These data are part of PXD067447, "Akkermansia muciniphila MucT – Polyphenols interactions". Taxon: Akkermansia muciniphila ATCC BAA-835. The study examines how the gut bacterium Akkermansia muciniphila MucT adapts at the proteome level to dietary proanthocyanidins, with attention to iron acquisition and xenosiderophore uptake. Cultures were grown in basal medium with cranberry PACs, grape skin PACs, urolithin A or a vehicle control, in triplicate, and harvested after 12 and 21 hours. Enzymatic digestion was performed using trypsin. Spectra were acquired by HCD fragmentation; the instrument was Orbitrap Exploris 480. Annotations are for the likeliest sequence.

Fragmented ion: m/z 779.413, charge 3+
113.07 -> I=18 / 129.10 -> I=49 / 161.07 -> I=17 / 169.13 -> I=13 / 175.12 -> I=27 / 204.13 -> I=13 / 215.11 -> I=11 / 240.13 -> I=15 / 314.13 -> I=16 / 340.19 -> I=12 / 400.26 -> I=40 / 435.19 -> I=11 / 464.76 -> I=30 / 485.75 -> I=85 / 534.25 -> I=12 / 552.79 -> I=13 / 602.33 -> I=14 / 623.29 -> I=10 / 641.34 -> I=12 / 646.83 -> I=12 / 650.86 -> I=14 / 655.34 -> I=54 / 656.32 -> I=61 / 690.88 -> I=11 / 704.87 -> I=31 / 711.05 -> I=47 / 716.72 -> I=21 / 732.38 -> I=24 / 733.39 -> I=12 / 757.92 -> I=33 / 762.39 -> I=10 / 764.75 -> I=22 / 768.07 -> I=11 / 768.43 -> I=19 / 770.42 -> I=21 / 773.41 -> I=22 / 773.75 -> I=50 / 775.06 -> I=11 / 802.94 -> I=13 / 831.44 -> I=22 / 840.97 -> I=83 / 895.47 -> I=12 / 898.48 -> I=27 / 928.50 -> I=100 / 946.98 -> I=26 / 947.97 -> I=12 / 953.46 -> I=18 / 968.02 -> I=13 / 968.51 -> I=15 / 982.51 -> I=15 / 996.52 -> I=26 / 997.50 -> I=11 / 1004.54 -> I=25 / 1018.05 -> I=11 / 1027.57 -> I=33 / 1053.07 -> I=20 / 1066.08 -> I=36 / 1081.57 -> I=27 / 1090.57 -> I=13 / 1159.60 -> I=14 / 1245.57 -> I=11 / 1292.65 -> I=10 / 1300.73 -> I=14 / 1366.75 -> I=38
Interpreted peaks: 175.12 (y1 +R), 732.38 (y7), 831.44 (y8 +V), 928.50 (y9 +P), 464.76 (y9^2), 1027.57 (y10 +V), 1366.75 (y13 +PIE), 840.97 (y16^2 +TGR), 898.48 (y17^2 +D), 716.72 (y20^3 +PVR), 656.32 (b6), 485.75 (b9^2 +TGR), 655.34 (b12^2 +PIE), 704.87 (b13^2 +V), 802.94 (b15^2 +PV), 895.47 (b17^2 +GQ), 946.98 (b18^2 +C), 996.52 (b19^2 +V), 1081.57 (b21^2 +LG), 215.11 (y2-NH3), 968.02 (y18-NH3^2), 1066.08 (y20-NH3^2), 953.46 (b9-NH3), 1292.65 (b12-NH3), 646.83 (b12-NH3^2), 161.07 (a2), 773.41 (p-H2O^3), 773.75 (p-NH3^3), 340.19 (PIE internal)
Candidate: GMPVRDTGRPIEVPVGQCVLGR - 90%
Calculated monoisotopic mass: 2335.2253 Da | Cleavages seen: 12 of 21 | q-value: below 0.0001 | Source protein: ATP synthase subunit beta (atpD, B2UNX4) | Location: 73-94 | Observed mass: 2335.217 Da